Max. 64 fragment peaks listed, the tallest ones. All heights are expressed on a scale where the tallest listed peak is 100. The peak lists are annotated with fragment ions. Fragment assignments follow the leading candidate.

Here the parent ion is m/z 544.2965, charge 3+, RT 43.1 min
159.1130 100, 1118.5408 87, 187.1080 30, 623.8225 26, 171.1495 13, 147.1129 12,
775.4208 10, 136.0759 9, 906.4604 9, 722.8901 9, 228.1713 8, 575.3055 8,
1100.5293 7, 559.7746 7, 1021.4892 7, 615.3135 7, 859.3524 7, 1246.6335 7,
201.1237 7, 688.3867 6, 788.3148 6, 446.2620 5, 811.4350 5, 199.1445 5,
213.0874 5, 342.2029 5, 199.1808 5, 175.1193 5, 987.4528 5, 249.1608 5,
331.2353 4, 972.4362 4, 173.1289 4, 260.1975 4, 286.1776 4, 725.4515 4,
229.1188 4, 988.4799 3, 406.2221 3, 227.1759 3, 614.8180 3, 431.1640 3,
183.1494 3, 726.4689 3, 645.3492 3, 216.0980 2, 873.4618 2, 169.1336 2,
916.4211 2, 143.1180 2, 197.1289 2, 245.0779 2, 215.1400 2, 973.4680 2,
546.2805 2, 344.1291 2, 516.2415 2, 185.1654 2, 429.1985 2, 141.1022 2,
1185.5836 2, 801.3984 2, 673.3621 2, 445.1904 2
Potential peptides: unknown

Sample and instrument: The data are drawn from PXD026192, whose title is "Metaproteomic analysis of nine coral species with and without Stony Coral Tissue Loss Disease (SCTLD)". Experimental condition: organism: Meandrina meandrites; material: coral nubbin (tissue with skeleton). The digestion used trypsin. MS instrument: Orbitrap Fusion Lumos.